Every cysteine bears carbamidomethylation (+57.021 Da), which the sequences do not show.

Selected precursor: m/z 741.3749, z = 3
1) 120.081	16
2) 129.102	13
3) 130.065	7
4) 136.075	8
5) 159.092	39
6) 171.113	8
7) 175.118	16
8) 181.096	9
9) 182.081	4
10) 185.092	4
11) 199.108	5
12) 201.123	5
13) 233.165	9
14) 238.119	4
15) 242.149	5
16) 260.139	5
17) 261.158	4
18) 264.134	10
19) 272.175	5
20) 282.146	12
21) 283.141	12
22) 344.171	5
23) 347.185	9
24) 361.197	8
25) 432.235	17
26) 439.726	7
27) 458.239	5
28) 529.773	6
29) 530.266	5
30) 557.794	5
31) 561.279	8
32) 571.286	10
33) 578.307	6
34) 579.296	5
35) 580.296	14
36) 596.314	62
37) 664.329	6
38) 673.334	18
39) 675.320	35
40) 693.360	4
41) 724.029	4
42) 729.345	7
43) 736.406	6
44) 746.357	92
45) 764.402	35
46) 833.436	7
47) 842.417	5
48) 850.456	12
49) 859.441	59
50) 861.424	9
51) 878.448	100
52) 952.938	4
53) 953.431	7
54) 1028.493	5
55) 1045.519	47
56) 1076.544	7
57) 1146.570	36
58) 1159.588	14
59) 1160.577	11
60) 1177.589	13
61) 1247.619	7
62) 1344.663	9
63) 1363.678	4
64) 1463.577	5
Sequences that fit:
1. RPNLDPANPTTWLANEAWR: 0.99
Elemental formula: C99H148N30O29 | Mass error: +0.0 ppm | Share of listed intensity explained: 82% | Observed mass: 2221.103 Da | Residues the ladder does not order: R1-D5
Peak labels:
1) 120.081	16 ?
2) 129.102	13 ?
3) 130.065	7 ?
4) 136.075	8 ?
5) 159.092	39 immonium W
6) 171.113	8 internal PT-CO
7) 175.118	16 y1
8) 181.096	9 internal PT-H2O
9) 182.081	4 ?
10) 185.092	4 ?
11) 199.108	5 internal PT
12) 201.123	5 ?
13) 233.165	9 ?
14) 238.119	4 ?
15) 242.149	5 ?
16) 260.139	5 ?
17) 261.158	4 ?
18) 264.134	10 ?
19) 272.175	5 ?
20) 282.146	12 ?
21) 283.141	12 internal PAN
22) 344.171	5 y2-NH3
23) 347.185	9 b6++
24) 361.197	8 y2
25) 432.235	17 y3
26) 439.726	7 b8++
27) 458.239	5 ?
28) 529.773	6 b10-H2O++
29) 530.266	5 b10-NH3++
30) 557.794	5 ?
31) 561.279	8 y4
32) 571.286	10 ?
33) 578.307	6 b5-H2O
34) 579.296	5 b5-NH3
35) 580.296	14 b11-H2O++
36) 596.314	62 b5
37) 664.329	6 y11-NH3++
38) 673.334	18 b12-H2O++
39) 675.320	35 y5
40) 693.360	4 b6
41) 724.029	4 ?
42) 729.345	7 ?
43) 736.406	6 a7
44) 746.357	92 y6
45) 764.402	35 b7
46) 833.436	7 ?
47) 842.417	5 y7-NH3
48) 850.456	12 a8
49) 859.441	59 y7
50) 861.424	9 b8-NH3
51) 878.448	100 b8
52) 952.938	4 ?
53) 953.431	7 ?
54) 1028.493	5 y8-NH3
55) 1045.519	47 y8
56) 1076.544	7 b10
57) 1146.570	36 y9
58) 1159.588	14 b11-H2O
59) 1160.577	11 b11-NH3
60) 1177.589	13 b11
61) 1247.619	7 y10
62) 1344.663	9 y11
63) 1363.678	4 b12
64) 1463.577	5 ?

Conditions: The fragments were produced by HCD. Material: synthetic peptides.